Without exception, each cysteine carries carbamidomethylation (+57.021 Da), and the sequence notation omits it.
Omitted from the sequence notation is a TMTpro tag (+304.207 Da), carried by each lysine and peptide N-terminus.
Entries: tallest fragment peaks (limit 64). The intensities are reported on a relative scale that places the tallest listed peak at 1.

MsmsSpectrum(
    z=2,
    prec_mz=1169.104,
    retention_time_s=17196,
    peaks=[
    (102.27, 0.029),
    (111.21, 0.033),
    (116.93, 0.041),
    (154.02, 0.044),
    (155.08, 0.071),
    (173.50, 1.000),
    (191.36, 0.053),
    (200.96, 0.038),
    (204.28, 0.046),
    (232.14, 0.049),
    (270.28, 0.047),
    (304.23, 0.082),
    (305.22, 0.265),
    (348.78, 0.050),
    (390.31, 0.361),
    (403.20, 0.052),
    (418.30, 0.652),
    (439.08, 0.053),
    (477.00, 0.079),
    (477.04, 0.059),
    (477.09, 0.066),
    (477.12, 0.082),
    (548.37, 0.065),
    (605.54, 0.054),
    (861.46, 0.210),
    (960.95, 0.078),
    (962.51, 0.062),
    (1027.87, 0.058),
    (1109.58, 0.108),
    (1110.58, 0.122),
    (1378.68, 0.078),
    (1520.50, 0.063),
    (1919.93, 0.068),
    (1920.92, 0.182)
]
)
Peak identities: y2 at 232.14 | y8 at 861.46 | y9 at 962.51 | y10 at 1109.58 | y13 at 1378.68 | y18 at 1919.93 | b1 at 418.30 | a1 at 390.31 | internal PSFA at 403.20 | tag ion at 305.22 | y10 isotope at 1110.58
Top candidate: LPGINCGPDFTPSFANLGR
Reliability: 90%
Modified residues: only the fixed ones; Monoisotopic mass: 2336.1908 Da; Intensity explained: 46%; Backbone bonds with an ion: 6 of 18; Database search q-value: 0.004; From protein: Eukaryotic translation initiation factor 4 gamma 1 (Eif4g1, Q6NZJ6); Species: Mus musculus; Observed mass: 2336.193 Da

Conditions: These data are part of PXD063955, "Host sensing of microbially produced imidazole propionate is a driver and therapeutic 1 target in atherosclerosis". Sample species: Mus musculus. The sample was digested using trypsin. Run on Orbitrap Fusion, fragmented with HCD.